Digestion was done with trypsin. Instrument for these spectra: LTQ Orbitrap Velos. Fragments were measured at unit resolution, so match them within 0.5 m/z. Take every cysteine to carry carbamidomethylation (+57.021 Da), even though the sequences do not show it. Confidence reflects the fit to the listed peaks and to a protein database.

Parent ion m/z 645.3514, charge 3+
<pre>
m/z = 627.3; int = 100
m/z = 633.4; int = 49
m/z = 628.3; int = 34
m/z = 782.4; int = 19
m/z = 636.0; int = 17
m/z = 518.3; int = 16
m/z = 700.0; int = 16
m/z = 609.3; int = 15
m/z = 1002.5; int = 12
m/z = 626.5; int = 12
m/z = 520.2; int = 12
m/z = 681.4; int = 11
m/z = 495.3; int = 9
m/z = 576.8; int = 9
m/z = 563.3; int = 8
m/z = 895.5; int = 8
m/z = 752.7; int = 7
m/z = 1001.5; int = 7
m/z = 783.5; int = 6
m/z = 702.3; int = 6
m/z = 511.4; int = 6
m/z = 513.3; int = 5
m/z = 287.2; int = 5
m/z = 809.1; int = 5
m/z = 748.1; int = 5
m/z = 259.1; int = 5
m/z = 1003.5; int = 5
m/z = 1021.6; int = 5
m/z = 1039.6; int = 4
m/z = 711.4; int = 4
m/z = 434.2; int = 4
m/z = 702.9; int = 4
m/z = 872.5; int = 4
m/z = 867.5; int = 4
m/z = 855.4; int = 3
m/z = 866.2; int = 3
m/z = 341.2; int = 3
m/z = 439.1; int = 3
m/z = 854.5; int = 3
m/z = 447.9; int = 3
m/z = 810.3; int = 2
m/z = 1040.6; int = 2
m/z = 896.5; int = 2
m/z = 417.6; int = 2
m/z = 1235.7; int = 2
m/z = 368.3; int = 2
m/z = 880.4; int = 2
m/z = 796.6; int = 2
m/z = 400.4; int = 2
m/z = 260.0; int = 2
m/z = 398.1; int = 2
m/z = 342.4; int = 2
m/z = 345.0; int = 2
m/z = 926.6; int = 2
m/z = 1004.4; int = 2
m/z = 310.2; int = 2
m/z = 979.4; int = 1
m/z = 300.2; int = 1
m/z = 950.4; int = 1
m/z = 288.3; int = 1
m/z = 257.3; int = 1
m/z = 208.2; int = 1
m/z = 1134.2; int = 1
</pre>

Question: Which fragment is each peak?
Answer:
m/z 518.3: y4
m/z 681.4: y5 +Y
m/z 341.2: y5²⁺
m/z 782.4: y6 +T
m/z 895.5: y7 +L
m/z 711.4: y12²⁺
m/z 867.5: y15²⁺ +VNV
m/z 300.2: b3 +EAV
m/z 513.3: b5 +NV
m/z 926.6: b9
m/z 1039.6: b10 +L
m/z 520.2: b10²⁺
m/z 576.8: b11²⁺ +L
m/z 627.3: b12²⁺ +T
m/z 880.4: b16²⁺
m/z 495.3: b5-H2O
m/z 1021.6: b10-H2O
m/z 511.4: b10-H2O²⁺
m/z 1235.7: b12-H2O
m/z 700.0: b13-H2O²⁺
m/z 783.5: y6 13C
m/z 896.5: y7 13C
m/z 1040.6: b10 13C

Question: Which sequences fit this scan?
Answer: {"EAVNVS[Formyl]LANLLTYPFVR": "very likely"}

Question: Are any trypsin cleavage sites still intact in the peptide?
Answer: There are none.

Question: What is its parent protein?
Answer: Beta carbonic anhydrase 1, chloroplastic (BCA1, P27140), residues 283 to 299 (other genes whose proteins hold it: 7).